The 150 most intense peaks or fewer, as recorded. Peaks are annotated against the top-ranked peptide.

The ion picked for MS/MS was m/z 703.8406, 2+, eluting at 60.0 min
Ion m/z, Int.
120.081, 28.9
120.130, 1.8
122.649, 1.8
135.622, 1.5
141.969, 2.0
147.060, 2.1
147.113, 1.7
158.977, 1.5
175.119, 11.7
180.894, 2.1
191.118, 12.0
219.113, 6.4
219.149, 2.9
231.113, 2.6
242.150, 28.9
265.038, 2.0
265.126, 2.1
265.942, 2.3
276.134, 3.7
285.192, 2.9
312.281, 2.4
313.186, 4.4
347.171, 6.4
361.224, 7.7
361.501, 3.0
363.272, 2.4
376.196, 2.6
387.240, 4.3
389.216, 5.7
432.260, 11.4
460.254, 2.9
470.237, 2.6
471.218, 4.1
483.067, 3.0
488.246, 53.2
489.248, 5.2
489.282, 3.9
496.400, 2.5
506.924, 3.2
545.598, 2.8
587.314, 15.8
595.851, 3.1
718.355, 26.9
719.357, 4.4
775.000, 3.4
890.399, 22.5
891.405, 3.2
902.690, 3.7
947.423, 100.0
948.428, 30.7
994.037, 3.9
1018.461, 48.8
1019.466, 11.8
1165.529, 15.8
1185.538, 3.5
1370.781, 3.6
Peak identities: y1 (175.119); y4 (488.246); y5 (587.314); y6 (718.355); y8 (890.399); y9 (947.423); y10 (1018.461); y11 (1165.529); b3 (242.150); b4 (389.216); b5 (460.254); y4-H2O (470.237); y4-NH3 (471.218); a4 (361.224); a5 (432.260); int FA-CO (191.118); int FA (219.113); int FAG (276.134); imm F (120.081); y4 M+1 (489.248); y6 M+1 (719.357); y8 M+1 (891.405); y9 M+1 (948.428); y10 M+1 (1019.466)
Candidate peptides:
#1 AGIFAGGDMVPSER - very high, 99%
Modified residues: none
Monoisotopic mass: 1405.6660 Da
Mass error: +0.5 ppm
Bond coverage: 8 of 13
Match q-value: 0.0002
Species: Candidatus Thiodictyon
Precursor neutral mass: 1405.667 Da
Stretches of unproven order: A1-I3, G7-D8, P11-E13

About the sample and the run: Species sampled: Candidatus Thiodictyon syntrophicum str. Cad16. The proteins had been digested by trypsin. Acquisition details: instrument Q Exactive, fragmentation HCD.